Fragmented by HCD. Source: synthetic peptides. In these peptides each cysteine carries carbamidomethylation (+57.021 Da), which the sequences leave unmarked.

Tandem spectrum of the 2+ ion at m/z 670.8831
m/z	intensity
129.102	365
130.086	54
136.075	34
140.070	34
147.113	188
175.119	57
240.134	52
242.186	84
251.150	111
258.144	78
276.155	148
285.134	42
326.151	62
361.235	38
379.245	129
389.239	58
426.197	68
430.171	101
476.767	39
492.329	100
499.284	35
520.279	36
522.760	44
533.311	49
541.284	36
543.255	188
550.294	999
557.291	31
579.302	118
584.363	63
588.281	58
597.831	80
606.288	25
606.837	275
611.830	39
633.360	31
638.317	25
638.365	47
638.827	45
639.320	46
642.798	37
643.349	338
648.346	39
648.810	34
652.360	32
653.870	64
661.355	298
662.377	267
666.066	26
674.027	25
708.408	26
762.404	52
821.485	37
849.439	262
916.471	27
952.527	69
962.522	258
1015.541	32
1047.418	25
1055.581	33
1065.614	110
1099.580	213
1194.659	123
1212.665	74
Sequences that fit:
* KIHLSELMLEK (0.99)
Mods: none; Elemental formula: C60H105N15O17S; Monoisotopic mass: 1339.7534 Da; Precursor error: -1.3 ppm; Bonds covered: 10 of 10; Order not shown by the fragments: none
Annotation: y1 (147.113), y2 (276.155), y3 (389.239), y4 (520.279), y5 (633.360), y6 (762.404), y7 (849.439), y8 (962.522), y9 (1099.580), y9++ (550.294), y10 (1212.665), y10++ (606.837), b2 (242.186), b3 (379.245), b4 (492.329), b6 (708.408), b7 (821.485), b8 (952.527), b8++ (476.767), b9 (1065.614), b9++ (533.311), b10 (1194.659), b10++ (597.831), y1-H2O (129.102), y1-NH3 (130.086), y2-H2O (258.144), y9-H2O++ (541.284), b3-H2O (361.235), p-NH3++ (662.377), internal-IH (251.150)